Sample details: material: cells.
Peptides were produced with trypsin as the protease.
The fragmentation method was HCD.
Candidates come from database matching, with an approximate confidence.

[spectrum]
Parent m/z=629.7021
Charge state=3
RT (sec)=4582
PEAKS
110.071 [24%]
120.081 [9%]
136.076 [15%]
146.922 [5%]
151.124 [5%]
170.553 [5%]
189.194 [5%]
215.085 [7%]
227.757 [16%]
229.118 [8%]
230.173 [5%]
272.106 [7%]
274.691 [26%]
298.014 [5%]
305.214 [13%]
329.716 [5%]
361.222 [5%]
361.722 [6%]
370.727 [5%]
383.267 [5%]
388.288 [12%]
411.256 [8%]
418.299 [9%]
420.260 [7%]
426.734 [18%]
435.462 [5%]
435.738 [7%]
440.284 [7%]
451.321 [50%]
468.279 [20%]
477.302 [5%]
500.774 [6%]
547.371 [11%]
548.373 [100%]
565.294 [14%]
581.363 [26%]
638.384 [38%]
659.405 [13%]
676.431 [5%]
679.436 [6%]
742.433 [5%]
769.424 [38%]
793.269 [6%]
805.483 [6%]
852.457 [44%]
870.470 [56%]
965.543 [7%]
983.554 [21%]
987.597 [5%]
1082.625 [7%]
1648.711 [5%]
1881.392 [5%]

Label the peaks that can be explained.
y1 +K[+304.2071] at 451.321 | y2 +P at 548.373 | y2²⁺ at 274.691 | y3 +Q at 676.431 | b1 +[+304.2071]-Y at 468.279 | b2 +L at 581.363 | b3 +G at 638.384 | b4 +M at 769.424 | b5 +T at 870.470 | b6 +L at 983.554 | b7 +V at 1082.625 | y3-NH3 at 659.405 | b5-H2O at 852.457 | b6-H2O at 965.543 | a1 at 440.284 | int VE at 229.118 | imm. Y at 136.076 | cleaved tag at 305.214

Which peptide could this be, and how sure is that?
1) [+304.2071]-YLGMTLVEQPK[+304.2071], 99%

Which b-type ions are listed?
b1, b2, b3, b4, b5, b6 and b7.

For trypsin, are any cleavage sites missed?
Zero missed sites.

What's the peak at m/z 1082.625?
The ion b7 gives the peak at m/z 1082.625; it corresponds to the first 7 residues (YLGMTLV), charge 1+.

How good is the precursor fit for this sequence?
The m/z should be 629.7017 in theory, so the error is +0.6 ppm.